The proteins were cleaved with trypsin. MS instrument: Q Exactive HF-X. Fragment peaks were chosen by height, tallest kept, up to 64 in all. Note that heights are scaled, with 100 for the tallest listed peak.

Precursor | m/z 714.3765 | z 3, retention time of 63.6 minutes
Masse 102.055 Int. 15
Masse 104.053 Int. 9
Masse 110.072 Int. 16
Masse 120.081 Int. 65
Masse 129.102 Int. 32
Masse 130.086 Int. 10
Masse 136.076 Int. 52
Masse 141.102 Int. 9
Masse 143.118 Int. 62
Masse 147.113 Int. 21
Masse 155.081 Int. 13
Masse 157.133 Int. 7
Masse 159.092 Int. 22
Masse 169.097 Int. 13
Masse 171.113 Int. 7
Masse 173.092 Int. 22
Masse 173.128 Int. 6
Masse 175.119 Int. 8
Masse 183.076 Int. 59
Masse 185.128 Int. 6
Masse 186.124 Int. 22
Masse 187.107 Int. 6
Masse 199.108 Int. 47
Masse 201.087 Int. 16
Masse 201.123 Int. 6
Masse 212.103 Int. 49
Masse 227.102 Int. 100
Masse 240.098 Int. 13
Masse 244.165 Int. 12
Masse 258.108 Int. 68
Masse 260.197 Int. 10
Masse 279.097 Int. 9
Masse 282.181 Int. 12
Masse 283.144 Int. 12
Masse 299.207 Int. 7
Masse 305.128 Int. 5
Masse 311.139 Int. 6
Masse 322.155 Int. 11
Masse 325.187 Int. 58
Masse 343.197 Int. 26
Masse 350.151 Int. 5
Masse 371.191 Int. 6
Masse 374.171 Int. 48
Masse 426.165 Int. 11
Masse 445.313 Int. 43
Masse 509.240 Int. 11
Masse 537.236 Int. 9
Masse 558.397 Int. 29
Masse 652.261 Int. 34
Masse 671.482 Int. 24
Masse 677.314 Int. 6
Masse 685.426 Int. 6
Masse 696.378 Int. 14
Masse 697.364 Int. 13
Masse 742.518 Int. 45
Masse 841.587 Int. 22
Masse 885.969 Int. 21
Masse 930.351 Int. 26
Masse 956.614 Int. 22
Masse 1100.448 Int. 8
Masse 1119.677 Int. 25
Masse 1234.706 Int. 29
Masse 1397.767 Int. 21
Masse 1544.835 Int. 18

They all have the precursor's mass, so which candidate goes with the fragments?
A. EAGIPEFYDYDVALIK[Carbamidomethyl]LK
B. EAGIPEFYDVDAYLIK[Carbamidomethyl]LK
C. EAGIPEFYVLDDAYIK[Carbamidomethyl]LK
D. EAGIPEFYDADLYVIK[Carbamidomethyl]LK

A: EAGIPEFYDYDVALIK[Carbamidomethyl]LK. b and y ions matched in the spectrum: 16 for A, 13 for B, 11 for C and 12 for D.

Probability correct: 90%
Assigned peaks: 227.102 -> internal-PE, 258.108 -> b3, 120.081 -> Imm-F, 143.118 -> internal-GI-28, 183.076 -> b2-18, 136.076 -> Imm-Y, 374.171 -> internal-PEF, 199.108 -> internal-PE-28, 742.518 -> y6, 445.313 -> y3, 652.261 -> internal-PEFYD, 129.102 -> y1-18, 1234.706 -> y10, 558.397 -> y4, 343.197 -> a4, 1119.677 -> y9, 671.482 -> y5, 956.614 -> y8, 173.092 -> a2, 841.587 -> y7, 1397.767 -> y11, 885.969 -> y14^2+, 147.113 -> y1, 1544.835 -> y12, 201.087 -> b2, 102.055 -> a1, 240.098 -> b3-18, 283.144 -> internal-FY-28, 426.165 -> internal-FYD, 260.197 -> y2, 130.086 -> y1-17, 279.097 -> internal-YD, 537.236 -> internal-PEFY, 157.133 -> internal-AL-28, 171.113 -> internal-GI, 299.207 -> internal-IK[Carbamidomethyl], 371.191 -> b4, 185.128 -> internal-AL, 311.139 -> internal-FY